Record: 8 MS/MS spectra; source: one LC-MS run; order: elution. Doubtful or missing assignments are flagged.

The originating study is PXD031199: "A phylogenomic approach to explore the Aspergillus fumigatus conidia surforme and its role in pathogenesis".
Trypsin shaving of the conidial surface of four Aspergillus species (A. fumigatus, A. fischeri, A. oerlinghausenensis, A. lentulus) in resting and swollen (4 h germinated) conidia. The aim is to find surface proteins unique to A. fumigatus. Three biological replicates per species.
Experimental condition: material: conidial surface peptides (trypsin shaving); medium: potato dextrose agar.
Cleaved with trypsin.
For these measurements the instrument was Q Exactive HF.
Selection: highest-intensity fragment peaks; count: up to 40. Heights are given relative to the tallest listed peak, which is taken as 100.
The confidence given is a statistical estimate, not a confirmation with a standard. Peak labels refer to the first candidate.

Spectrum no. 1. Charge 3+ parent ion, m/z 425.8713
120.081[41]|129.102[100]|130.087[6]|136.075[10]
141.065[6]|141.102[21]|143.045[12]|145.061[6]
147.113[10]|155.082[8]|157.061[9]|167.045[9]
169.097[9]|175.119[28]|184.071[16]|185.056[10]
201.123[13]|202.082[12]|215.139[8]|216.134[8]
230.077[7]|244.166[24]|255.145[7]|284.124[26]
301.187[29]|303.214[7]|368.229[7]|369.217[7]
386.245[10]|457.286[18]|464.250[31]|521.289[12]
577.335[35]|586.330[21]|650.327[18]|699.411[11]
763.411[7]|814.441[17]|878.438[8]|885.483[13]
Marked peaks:
175.119: y1
303.214: y2
521.289: y4
650.327: y5
763.411: y6
878.438: y7
230.077: b2
457.286: y4-CH4SO
586.330: y5-CH4SO
699.411: y6-CH4SO
814.441: y7-CH4SO
885.483: y8-CH4SO
202.082: a2
Candidate: NDPADIEAM(+15.99)KR [90%]
Chemical formula: C51H86N16O20S
Bond coverage: 7 of 10
Specificity: one end was not made by the enzyme

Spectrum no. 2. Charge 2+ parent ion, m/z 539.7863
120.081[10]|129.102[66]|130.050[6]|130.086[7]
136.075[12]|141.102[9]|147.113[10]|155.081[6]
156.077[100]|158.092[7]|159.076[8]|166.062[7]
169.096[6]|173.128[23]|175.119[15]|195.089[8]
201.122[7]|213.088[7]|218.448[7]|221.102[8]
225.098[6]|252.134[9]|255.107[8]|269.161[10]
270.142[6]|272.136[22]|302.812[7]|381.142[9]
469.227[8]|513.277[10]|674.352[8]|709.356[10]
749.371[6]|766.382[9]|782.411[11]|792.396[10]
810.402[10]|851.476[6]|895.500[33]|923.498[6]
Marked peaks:
156.077: y1
269.161: y2
272.136: b2
709.356: b7
810.402: b8
923.498: b9
255.107: b2-NH3
792.396: b8-H2O
782.411: a8
895.500: a9
Candidate: RDPTAPATLH [70%]; alternatively something else [30%]

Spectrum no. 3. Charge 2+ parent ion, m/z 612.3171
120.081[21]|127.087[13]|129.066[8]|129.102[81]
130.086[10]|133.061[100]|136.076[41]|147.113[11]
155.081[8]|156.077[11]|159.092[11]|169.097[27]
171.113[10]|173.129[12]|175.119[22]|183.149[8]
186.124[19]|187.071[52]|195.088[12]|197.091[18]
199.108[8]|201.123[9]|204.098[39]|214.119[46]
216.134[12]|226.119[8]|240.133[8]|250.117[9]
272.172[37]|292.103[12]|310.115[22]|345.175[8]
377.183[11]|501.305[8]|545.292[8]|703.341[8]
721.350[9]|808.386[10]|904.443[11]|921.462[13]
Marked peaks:
133.061: y1
204.098: y2
214.119: b2
377.183: b3
721.350: b6
808.386: b7
921.462: b8
187.071: y2-NH3
197.091: b2-NH3
703.341: b6-H2O
904.443: b8-NH3
186.124: a2
171.113: internal VA
173.129: internal SL-CO
201.123: internal SL
216.134: internal SK
345.175: internal SKE
136.076: imm Y
Candidate: VNYSKESLVAN [99%]
Chemical formula: C53H86N14O19
Bond coverage: 7 of 10
Specificity: one end was not made by the enzyme

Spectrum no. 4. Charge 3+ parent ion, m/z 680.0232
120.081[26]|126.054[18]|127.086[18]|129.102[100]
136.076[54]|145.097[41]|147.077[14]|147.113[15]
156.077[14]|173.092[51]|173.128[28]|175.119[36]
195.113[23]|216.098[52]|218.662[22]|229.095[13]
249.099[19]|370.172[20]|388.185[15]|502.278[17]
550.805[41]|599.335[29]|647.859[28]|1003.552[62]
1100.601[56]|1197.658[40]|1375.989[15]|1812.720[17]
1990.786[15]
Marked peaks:
175.119: y1
1003.552: y9
502.278: y9++
1100.601: y10
550.805: y10++
1197.658: y11
599.335: y11++
647.859: y12++
173.092: b2
388.185: b4
370.172: b4-H2O
145.097: a2
195.113: internal PP
216.098: internal SQ
Candidate: TASQIENPPPPLSSTKTNR [90%]
Chemical formula: C86H144N26O31
Bond coverage: 7 of 18
Specificity: one end was not made by the enzyme

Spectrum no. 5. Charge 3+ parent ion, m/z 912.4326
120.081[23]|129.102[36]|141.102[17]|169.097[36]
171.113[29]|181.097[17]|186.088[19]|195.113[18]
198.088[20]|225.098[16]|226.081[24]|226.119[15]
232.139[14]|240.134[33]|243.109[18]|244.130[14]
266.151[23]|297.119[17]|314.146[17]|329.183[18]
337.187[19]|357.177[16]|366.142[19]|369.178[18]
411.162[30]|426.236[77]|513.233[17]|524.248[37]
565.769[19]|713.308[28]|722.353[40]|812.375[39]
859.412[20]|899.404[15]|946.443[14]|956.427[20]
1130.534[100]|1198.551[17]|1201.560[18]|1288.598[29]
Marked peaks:
232.139: y2
722.353: y8
859.412: y9
946.443: y10
1130.534: y12
565.769: y12++
1201.560: y13
1288.598: y14
243.109: b2
314.146: b3
225.098: b2-H2O
226.081: b2-NH3
297.119: b3-NH3
411.162: b4-NH3
524.248: b5-NH3
141.102: internal AP-CO
169.097: internal AP
186.088: internal NA
357.177: internal SPTA
120.081: imm F
Candidate: QNANLSTSPTASFQSAPSSHGGSAFAGR [90%]
Chemical formula: C114H175N37O42
Bond coverage: 9 of 27
Specificity: one end was not made by the enzyme

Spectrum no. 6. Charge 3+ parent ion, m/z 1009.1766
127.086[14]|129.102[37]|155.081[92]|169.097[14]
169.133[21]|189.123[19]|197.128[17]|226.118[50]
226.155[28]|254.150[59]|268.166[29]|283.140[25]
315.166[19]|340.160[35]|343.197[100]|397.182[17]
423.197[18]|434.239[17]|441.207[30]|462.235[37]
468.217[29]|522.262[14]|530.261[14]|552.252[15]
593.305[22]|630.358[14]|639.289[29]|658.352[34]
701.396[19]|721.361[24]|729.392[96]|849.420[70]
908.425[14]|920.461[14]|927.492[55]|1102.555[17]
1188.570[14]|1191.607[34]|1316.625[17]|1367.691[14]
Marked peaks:
189.123: y2
343.197: y4
1191.607: y12
315.166: b3
462.235: b4
658.352: b6
729.392: b7
927.492: b9
1367.691: b13
434.239: a4
630.358: a6
701.396: a7
254.150: internal PGV
268.166: internal PVA
283.140: internal PAN
340.160: internal PQN
397.182: internal PANN
441.207: internal TPQN
468.217: internal PANNA
522.262: internal PISSH
593.305: internal PISSHA
Candidate: KADFPVAPTPQNTPANNAPISSHAQQPGVA [90%]
Chemical formula: C132H205N39O43
Bond coverage: 9 of 29
Specificity: one end was not made by the enzyme

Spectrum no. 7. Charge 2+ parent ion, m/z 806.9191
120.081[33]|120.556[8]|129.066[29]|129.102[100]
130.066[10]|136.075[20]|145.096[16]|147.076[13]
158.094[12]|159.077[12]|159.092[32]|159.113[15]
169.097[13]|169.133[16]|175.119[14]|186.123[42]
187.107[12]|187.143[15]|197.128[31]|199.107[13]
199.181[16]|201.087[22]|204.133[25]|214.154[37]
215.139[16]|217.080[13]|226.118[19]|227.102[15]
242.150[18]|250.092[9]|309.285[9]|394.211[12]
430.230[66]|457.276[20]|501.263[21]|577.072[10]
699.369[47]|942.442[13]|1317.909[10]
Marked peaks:
204.133: y2
430.230: y4
501.263: y5
699.369: y7
242.150: b2
129.102: y1-H2O
186.123: y2-H2O
187.107: y2-NH3
214.154: a2
159.092: imm W
Candidate: QIWSAQSIPTAPEGK [85%]; alternatively something else [15%]
Chemical formula: C72H113N19O23
Bond coverage: 5 of 14
Specificity: one end was not made by the enzyme

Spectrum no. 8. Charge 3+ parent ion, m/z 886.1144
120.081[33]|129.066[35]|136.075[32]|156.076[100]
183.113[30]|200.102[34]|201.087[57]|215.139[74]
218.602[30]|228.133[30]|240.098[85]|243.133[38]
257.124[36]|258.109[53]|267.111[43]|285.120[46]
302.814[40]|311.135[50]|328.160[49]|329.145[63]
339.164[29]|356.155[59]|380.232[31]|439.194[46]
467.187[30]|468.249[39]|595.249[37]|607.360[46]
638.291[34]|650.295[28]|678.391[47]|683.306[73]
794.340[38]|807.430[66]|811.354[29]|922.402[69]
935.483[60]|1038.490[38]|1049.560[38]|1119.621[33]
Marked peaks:
156.076: y1
285.120: y2
356.155: y3
683.306: y6
1038.490: y9
243.133: b2
1049.560: b10
267.111: y2-H2O
467.187: y4-NH3
595.249: y5-NH3
794.340: y7-NH3
922.402: y8-NH3
215.139: a2
311.135: internal AEQ-H2O
328.160: internal QQA
329.145: internal AEQ
Candidate: ELPGPKQVAEQLAEQVQQAQQAEH [90%]
Chemical formula: C113H182N34O40
Bond coverage: 7 of 23
Specificity: one end was not made by the enzyme